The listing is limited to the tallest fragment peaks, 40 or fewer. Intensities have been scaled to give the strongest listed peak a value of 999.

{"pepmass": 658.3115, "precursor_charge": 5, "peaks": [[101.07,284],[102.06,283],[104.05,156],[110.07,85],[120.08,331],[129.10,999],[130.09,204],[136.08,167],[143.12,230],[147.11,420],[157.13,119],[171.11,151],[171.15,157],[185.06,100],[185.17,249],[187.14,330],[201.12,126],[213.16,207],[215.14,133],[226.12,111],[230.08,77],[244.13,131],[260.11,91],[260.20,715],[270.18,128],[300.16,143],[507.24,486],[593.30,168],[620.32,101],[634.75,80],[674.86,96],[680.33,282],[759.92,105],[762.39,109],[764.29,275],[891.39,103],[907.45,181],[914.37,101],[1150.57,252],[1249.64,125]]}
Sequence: DNDDATHSHQFMQIEGLVVDKNISMSDLK
Confidence: probable, 90%
Elemental formula: C138H219N39O50S2 | Theoretical neutral mass: 3286.5234 Da | Explained intensity: 75% | Precursor neutral mass: 3286.521 Da
Interpreted peaks: 147.11 y1; 260.20 y2; 593.30 y5; 680.33 y6; 907.45 y8; 1150.57 y10; 1249.64 y11; 674.86 y12++; 759.92 y14++; 230.08 b2; 634.75 b11++; 764.29 b13++; 129.10 y1-H2O; 130.09 y1-NH3; 143.12 internal GL-CO; 171.11 internal GL; 185.17 internal LV-CO; 201.12 internal IS; 213.16 internal LV; 244.13 internal DK; 270.18 internal GLV; 300.16 internal IEG; 101.07 Imm-Q; 102.06 Imm-E; 104.05 Imm-M; 110.07 Imm-H; 120.08 Imm-F

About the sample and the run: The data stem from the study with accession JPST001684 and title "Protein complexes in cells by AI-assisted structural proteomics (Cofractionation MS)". The sample originates from Bacillus subtilis subsp. subtilis str. 168. Sample details: strain: 168. Digestion enzyme: trypsin. Acquired on Q Exactive.